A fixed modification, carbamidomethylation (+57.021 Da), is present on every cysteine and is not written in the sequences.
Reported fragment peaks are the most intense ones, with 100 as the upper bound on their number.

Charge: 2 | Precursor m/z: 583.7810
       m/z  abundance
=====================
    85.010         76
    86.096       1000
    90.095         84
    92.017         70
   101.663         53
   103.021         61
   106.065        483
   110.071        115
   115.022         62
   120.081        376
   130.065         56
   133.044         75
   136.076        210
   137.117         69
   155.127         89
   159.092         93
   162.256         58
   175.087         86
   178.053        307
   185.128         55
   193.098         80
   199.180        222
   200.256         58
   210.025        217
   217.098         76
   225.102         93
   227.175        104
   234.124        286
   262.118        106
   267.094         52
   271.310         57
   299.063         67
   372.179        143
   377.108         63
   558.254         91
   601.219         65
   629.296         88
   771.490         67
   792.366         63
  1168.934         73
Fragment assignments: 155.127: y1 +K(+8); 372.179: y3 +CG; 558.254: y4 +W; 629.296: y5 +A; 792.366: y6 +Y; 262.118: b2 +NF; 137.117: y1-18; 234.124: a2; 86.096: Imm-L/I; 120.081: Imm-F; 133.044: Imm-C(cam); 136.076: Imm-Y; 159.092: Imm-W
Sequences that fit:
1. NFLYAWCGK(+8) | 0.90
Elemental formula: C49[13C]6H75N11[15N]2O13S; Precursor error: +0.4 ppm; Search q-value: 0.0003; Source protein: ATP-dependent RNA helicase A (DHX9, Q08211); Taxon: Homo sapiens; Residues whose order the peaks leave open: N1-F2, C7-G8

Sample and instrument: Sample source (organism): Homo sapiens. Recorded for this sample: strain: HEK293; material: cells; extract: streptavidin pulldown; silac mix: light naive cells vs heavy SBP-tagged eIF4A1-expressing cells. Digestion enzyme: trypsin. The data come from Q Exactive.